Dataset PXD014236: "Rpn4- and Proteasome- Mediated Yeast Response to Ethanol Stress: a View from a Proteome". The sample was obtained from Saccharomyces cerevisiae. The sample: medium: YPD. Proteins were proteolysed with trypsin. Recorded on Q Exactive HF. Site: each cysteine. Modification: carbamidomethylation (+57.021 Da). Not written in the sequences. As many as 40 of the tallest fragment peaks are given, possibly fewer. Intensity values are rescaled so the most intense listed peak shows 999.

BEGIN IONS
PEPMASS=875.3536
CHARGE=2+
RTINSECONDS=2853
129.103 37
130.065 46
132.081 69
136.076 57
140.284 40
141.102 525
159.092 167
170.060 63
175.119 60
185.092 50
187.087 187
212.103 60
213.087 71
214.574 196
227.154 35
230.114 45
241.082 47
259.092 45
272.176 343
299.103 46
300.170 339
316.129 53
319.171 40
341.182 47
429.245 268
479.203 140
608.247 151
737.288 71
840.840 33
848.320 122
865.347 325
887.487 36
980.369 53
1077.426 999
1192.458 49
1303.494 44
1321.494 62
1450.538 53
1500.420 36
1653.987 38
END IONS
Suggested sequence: LWEEDPDQEECSGR
Assignment confidence: 0.98
PTMs: only the fixed ones | Formula: C71H104N20O30S | Calculated monoisotopic mass: 1748.6948 Da | Bonds covered: 11 of 13 | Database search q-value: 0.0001 | Protein's organism: Saccharomyces cerevisiae | Precursor neutral mass: 1748.693 Da
Peaks accounted for: 1077.426 is y(9), 272.176 is a(2), 300.170 is b(2), 865.347 is y(7), 159.092 is imm(W), 608.247 is y(5), 479.203 is y(4), 848.320 is y(7)-NH3, 737.288 is y(6), 213.087 is internal DP, 1321.494 is y(11), 175.119 is y(1), 980.369 is y(8), 316.129 is internal WE, 1450.538 is y(12), 185.092 is internal DP-CO, 1192.458 is y(10), 241.082 is internal EE-H2O, 259.092 is internal EE, 1303.494 is y(11)-H2O, 319.171 is y(3)